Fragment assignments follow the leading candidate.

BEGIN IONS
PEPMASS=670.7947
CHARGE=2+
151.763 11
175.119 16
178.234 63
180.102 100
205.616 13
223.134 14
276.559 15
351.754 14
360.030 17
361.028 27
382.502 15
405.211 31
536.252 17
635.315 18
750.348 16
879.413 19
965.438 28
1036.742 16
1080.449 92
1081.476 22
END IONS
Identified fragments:
- y5, 405.211
- y6, 536.252
- y7, 635.315
- y8, 750.348
- y11, 965.438
- b11, 1080.449
Candidate: LM[Oxidation]DSGADVMGSGGK
Probability: 90%
Modifications: oxidation on M2 | Elemental formula: C52H89N15O22S2 | Theoretical neutral mass: 1339.5748 Da | Precursor error: +0.0 ppm | Matched intensity: 36% | Bonds covered: 6 of 13 | Protein: Protein TANC2 isoform X1 (LOC113505309, A0A7E5WT23) | Observed mass: 1339.575 Da

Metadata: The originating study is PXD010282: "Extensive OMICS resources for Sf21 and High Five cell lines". Species listed for the study: Spodoptera frugiperda and Trichoplusia ni. Sample conditions: strain: High Five; material: cells; extract: tryptic peptides, high pH reversed-phase prefractionated; method: MaxQuant Andromeda peak list, HCD FTMS. Digestion of the proteins employed trypsin. Peaks come from MaxQuant's processed lists, in which most multiply charged fragments are given as 1+.